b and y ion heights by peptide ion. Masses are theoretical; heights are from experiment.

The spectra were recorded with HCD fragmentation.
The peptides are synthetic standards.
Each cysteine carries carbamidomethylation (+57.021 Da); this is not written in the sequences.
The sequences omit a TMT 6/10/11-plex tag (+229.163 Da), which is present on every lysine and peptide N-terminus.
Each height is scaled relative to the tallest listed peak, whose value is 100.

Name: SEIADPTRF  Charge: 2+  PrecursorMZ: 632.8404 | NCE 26
446.245 / 2 = b(2)
520.288 / 84 = y(4)
550.301 / 5 = b(8)(2+)
630.366 / 2 = b(4)
706.352 / 1 = y(6)
745.393 / 100 = b(5)
819.436 / 2 = y(7)

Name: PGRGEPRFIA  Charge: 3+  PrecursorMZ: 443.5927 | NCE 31
203.139 / 6 = y(2)
270.676 / 27 = b(3)(2+)
299.187 / 5 = b(4)(2+)
302.184 / 4 = y(5)(2+)
350.207 / 12 = y(3)
363.708 / 100 = b(5)(2+)
384.244 / 8 = b(2)
473.267 / 2 = y(8)(2+)
490.285 / 6 = b(7)(2+)
563.820 / 6 = b(8)(2+)
603.361 / 82 = y(5)
732.404 / 4 = y(6)
789.425 / 15 = y(7)

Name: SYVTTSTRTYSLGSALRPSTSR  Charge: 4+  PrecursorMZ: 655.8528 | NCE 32
175.119 / 65 = y(1)
274.145 / 16 = y(5)(2+)
317.202 / 13 = b(1)
352.196 / 3 = y(6)(2+)
363.199 / 2 = y(3)
382.219 / 8 = y(11)(3+)
408.738 / 4 = y(7)(2+)
444.257 / 3 = y(8)(2+)
450.231 / 7 = y(4)
480.266 / 21 = b(2)
487.773 / 2 = y(9)(2+)
516.283 / 9 = y(10)(2+)
547.283 / 100 = y(5)
563.309 / 24 = b(8)(2+)
572.825 / 15 = y(11)(2+)
579.334 / 27 = b(3)
584.983 / 8 = y(16)(3+)
613.833 / 4 = b(9)(2+)
613.994 / 3 = y(17)(3+)
616.341 / 33 = y(12)(2+)
680.382 / 19 = b(4)
681.359 / 13 = y(19)(3+)
692.043 / 35 = b(17)(3+)
695.364 / 6 = b(10)(2+)
697.873 / 28 = y(13)(2+)
703.385 / 9 = y(6)
714.382 / 9 = y(20)(3+)
724.393 / 4 = b(18)(3+)
738.880 / 16 = b(11)(2+)
748.397 / 35 = y(14)(2+)
768.736 / 10 = y(21)(3+)
781.429 / 16 = b(5)
787.087 / 5 = b(20)(3+)
795.422 / 8 = b(12)(2+)
816.097 / 23 = b(21)(3+)
823.933 / 10 = b(13)(2+)
867.449 / 15 = b(14)(2+)
868.461 / 20 = b(6)
902.968 / 20 = b(15)(2+)
959.510 / 7 = b(16)(2+)

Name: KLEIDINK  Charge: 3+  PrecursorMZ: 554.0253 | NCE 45
294.218 / 30 = b(1)(2+)
350.760 / 17 = b(2)(2+)
376.276 / 34 = y(1)
415.281 / 71 = b(3)(2+)
471.823 / 8 = b(4)(2+)
490.319 / 45 = y(2)
529.337 / 100 = b(5)(2+)
585.879 / 3 = b(6)(2+)
587.428 / 21 = b(1)
603.403 / 38 = y(3)
642.900 / 4 = b(7)(2+)
700.512 / 7 = b(2)
718.430 / 23 = y(4)
829.555 / 18 = b(3)
831.514 / 12 = y(5)
942.639 / 3 = b(4)
960.556 / 8 = y(6)
1057.666 / 31 = b(5)
1073.640 / 10 = y(7)
1170.750 / 2 = b(6)
1284.793 / 2 = b(7)

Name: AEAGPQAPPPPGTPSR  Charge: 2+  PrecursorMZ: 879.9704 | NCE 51
175.119 / 23 = y(1)
262.151 / 2 = y(2)
301.207 / 64 = b(1)
359.204 / 16 = y(3)
430.250 / 100 = b(2)
460.251 / 2 = y(4)
501.287 / 45 = b(3)
517.273 / 4 = y(5)
558.308 / 91 = b(4)
614.326 / 12 = y(6)
655.361 / 6 = b(5)
711.378 / 12 = y(7)
783.420 / 25 = b(6)
808.431 / 9 = y(8)
854.457 / 7 = b(7)
905.484 / 7 = y(9)
976.521 / 1 = y(10)

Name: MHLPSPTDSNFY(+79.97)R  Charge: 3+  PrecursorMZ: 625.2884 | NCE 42
175.119 / 31 = y(1)
249.638 / 9 = b(2)(2+)
306.180 / 5 = b(3)(2+)
354.707 / 2 = b(4)(2+)
361.211 / 50 = b(1)
418.149 / 5 = y(2)
441.163 / 1 = y(6)(2+)
497.273 / 5 = b(7)(2+)
498.270 / 100 = b(2)
540.213 / 2 = y(8)(2+)
565.217 / 7 = y(3)
611.354 / 30 = b(3)
679.260 / 4 = y(4)
766.292 / 21 = y(5)
881.319 / 9 = y(6)
982.367 / 8 = y(7)
1079.419 / 5 = y(8)
1166.451 / 2 = y(9)

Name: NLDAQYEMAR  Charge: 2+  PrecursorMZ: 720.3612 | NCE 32
175.119 / 60 = y(1)
246.156 / 7 = y(2)
344.213 / 47 = b(1)
377.197 / 40 = y(3)
457.297 / 20 = b(2)
572.324 / 100 = b(3)
643.361 / 20 = b(4)
669.302 / 7 = y(5)
771.420 / 67 = b(5)
797.361 / 7 = y(6)
868.398 / 100 = y(7)
934.483 / 27 = b(6)
983.425 / 27 = y(8)
1063.526 / 47 = b(7)
1096.509 / 27 = y(9)
1194.566 / 20 = b(8)
1265.603 / 33 = b(9)